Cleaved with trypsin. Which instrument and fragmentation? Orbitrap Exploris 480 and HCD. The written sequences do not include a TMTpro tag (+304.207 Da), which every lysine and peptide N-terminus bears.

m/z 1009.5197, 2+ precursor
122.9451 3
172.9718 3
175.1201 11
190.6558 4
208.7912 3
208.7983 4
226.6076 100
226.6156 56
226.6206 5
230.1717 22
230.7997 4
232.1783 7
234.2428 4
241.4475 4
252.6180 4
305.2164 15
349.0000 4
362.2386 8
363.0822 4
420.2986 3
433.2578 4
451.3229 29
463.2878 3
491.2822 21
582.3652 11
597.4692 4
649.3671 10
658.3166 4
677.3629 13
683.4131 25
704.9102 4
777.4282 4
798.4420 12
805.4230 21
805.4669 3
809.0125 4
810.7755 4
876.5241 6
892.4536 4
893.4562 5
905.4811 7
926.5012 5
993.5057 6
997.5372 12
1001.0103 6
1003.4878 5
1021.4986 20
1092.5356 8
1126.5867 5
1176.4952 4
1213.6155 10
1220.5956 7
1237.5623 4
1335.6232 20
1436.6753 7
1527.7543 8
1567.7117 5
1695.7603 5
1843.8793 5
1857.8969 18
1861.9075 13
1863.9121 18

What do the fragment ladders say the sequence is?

The uncharged mass of the precursor at m/z 1009.5197 (2+) is 2017.025 Da.

Start at 19.018 (water plus a proton) and follow the y series from the C-terminus:
y1 451.3229: +432.3051 = K(+304.21)
y2 582.3652: +131.0423 = M
y3 683.4131: +101.0479 = T
y4 798.4420: +115.0289 = D
y5 926.5012: +128.0592 = Q
y6 997.5372: +71.0360 = A
y7 1126.5867: +129.0495 = E
y8 1213.6155: +87.0288 = S
y10 1527.7543: +314.1388 = a gap consistent with Q + W
Delta (MH+ - last y): 490.28 = a gap consistent with W, or A + D, or E + G, after taking off the terminal +304.21

b ions: N-terminus first, starting mass one proton (1.007):
b1 362.2386: +361.2313 = G with the terminal +304.21
b2 491.2822: +129.0436 = E
b3 677.3629: +186.0807 = W
b4 805.4230: +128.0601 = Q
b5 892.4536: +87.0306 = S
b6 1021.4986: +129.0450 = E
b7 1092.5356: +71.0370 = A
b8 1220.5956: +128.0600 = Q
b9 1335.6232: +115.0276 = D
b10 1436.6753: +101.0521 = T
b11 1567.7117: +131.0364 = M
From the final b ion to the full peptide (MH+, water subtracted): 432.31 = K(+304.21)

The matched peptide is GEWQSEAQDTMK, calculated mass 2017.007 Da.

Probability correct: 0.99
Identified fragments:
mz,ion
305.2164,cleaved tag
362.2386,b(1)+
451.3229,y(1)+
463.2878,a(2)+
491.2822,b(2)+
582.3652,y(2)+
649.3671,a(3)+
677.3629,b(3)+
683.4131,y(3)+
777.4282,a(4)+
798.4420,y(4)+
805.4230,b(4)+
892.4536,b(5)+
893.4562,b(5)+ iso1
926.5012,y(5)+
993.5057,a(6)+
997.5372,y(6)+
1001.0103,precursor-NH3++
1003.4878,b(6)-H2O+
1021.4986,b(6)+
1092.5356,b(7)+
1126.5867,y(7)+
1213.6155,y(8)+
1220.5956,b(8)+
1335.6232,b(9)+
1436.6753,b(10)+
1527.7543,y(10)+
1567.7117,b(11)+